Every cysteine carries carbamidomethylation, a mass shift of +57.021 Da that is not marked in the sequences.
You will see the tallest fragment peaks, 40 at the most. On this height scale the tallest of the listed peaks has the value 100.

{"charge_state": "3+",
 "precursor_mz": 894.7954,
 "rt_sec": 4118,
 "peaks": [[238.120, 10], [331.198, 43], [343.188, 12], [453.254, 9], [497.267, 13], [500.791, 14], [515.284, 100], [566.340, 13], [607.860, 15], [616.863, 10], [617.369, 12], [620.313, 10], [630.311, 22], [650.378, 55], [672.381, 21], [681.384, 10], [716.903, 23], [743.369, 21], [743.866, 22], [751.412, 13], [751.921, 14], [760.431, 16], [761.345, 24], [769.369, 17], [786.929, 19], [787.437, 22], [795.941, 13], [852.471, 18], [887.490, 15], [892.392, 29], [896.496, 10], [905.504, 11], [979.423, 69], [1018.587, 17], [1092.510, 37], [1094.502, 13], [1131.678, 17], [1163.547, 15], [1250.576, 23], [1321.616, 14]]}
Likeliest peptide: RWPPLPGTLLTEASALSMMDPSPSK
Estimated confidence: 0.99
Other possibilities: none in contention
Chemical formula: C119H192N30O36S2
Mass error: +3.2 ppm
Intensity explained: 83%
From protein: von Willebrand factor C and EGF domain-containing protein (VWCE, Q96DN2)
Location: 886-910
Protein's organism: Homo sapiens
Order not shown by the fragments: R1-W2, P3-L5, P6-T8, P21-S22, P23-K25
Peak labels:
331.198: y3
343.188: b2
453.254: b8^2
500.791: b9-18^2
515.284: y5
566.340: b10^2
607.860: b11-18^2
616.863: b11^2
617.369: b11^2+i
630.311: y6
650.378: b5
672.381: b12-18^2
681.384: b12^2
716.903: b13^2
751.412: b14-18^2
751.921: b14-18^2+i
761.345: y7
786.929: b15-18^2
787.437: b15-18^2+i
795.941: b15^2
887.490: b8-18
892.392: y8
905.504: b8
979.423: y9
1018.587: b9
1092.510: y10
1131.678: b10
1163.547: y11
1250.576: y12
1321.616: y13

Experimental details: Taxonomy: Homo sapiens. The peptide ions were fragmented by HCD.